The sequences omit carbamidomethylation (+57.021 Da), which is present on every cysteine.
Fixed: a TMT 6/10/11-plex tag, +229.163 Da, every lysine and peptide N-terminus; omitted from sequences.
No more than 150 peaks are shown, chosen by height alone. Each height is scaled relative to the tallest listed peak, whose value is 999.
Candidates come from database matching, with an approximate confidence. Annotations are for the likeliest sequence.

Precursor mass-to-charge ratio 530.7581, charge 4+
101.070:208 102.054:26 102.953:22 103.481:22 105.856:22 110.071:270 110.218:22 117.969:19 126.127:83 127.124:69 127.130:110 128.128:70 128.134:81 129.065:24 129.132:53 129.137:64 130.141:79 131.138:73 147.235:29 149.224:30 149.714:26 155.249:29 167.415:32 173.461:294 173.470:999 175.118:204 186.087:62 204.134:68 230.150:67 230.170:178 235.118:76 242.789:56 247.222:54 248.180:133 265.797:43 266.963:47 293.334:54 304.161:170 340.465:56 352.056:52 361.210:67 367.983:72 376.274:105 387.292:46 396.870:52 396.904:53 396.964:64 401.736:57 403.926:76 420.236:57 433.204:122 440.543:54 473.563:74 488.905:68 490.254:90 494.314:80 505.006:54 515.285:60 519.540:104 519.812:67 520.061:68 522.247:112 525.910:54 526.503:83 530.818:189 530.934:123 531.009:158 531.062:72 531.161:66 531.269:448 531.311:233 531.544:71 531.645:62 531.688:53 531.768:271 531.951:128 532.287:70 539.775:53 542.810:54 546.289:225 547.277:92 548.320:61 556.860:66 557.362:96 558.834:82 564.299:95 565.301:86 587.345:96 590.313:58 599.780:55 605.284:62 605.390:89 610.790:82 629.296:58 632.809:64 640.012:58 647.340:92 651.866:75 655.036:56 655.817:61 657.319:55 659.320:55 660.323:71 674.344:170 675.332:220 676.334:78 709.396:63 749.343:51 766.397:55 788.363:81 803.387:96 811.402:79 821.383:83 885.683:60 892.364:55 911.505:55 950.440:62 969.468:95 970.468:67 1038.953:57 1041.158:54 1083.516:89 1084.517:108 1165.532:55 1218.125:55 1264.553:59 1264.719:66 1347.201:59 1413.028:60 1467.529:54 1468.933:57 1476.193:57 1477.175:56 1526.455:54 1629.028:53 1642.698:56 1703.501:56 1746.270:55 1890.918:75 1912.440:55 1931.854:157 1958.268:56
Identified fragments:
101.070 → immonium Q
102.054 → immonium E
110.071 → immonium H
126.127 → reporter
127.124 → reporter
127.130 → reporter
128.128 → reporter
128.134 → reporter
129.132 → reporter
129.137 → reporter
130.141 → reporter
131.138 → reporter
175.118 → y1
230.170 → tag ion
304.161 → y2
361.210 → b1
433.204 → y3
490.254 → b2
526.503 → parent-NH3++++
546.289 → y4
547.277 → b3
610.790 → y10++
647.340 → a4
657.319 → b4-H2O
659.320 → y11++
674.344 → y5
675.332 → b4
676.334 → b4 iso1
803.387 → b5
811.402 → y6
969.468 → y8
970.468 → y8 iso1
1083.516 → y9
1084.517 → y9 iso1
Possible peptides:
1. MEGQQPHNGTHQLEER (0.99)
Modified residues: only the fixed ones; Precursor error: -1.6 ppm; Matched intensity: 29%; Cleavages seen: 14 of 15; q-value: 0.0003; Protein match: Serine/threonine-protein kinase-like protein (CTHT_0055480, G0SC09); Order not fixed by the main ion series: G9-T10

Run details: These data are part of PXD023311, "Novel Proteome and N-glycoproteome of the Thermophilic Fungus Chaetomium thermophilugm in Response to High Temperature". The sample under study is from Thermochaetoides thermophila. Recorded for this sample: strain: CGMCC 3.17990; material: mycelium; medium: CCM medium; time: 3 days growth; temperature: 30, 50 and 55 °C mixed in one TMT set; fraction: 1. The sample was digested using trypsin. Instrument: Q Exactive Plus, HCD.